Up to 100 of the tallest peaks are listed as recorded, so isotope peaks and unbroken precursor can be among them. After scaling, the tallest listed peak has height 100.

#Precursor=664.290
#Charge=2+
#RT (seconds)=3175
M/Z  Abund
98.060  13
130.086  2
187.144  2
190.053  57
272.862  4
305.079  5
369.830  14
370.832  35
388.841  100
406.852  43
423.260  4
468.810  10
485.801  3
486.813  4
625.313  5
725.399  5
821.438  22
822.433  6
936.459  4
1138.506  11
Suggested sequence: (ac)-M(ox)DSDPVSDYLK
Posterior probability: 0.99
Other contenders: none close
Modified residues: acetylation on the N-terminus and oxidation on M1
Molecular formula: C56H86N12O23S
Monoisotopic mass: 1326.5649 Da
Share of listed intensity explained: 32%
Protein: Cysteine protease ATG4A (atg4a, Q6GPU1)
Position in protein: 1-11
Explained peaks: y1-NH3 130.09; b1 190.05; b2 305.08; y3 423.26; y5 625.31; y7 821.44; y8 936.46; y10 1138.51

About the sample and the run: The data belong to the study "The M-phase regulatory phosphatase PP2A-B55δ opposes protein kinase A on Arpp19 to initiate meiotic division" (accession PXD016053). Organism(s): Xenopus laevis. The study asks which phosphatase dephosphorylates Arpp19 at serine 109 to release Xenopus oocytes from prophase arrest in response to progesterone, and identifies PP2A-B55δ. Proteomic analysis by LC-MS/MS was used in support of this work. Proteolysis: trypsin. Measured on Q Exactive Plus.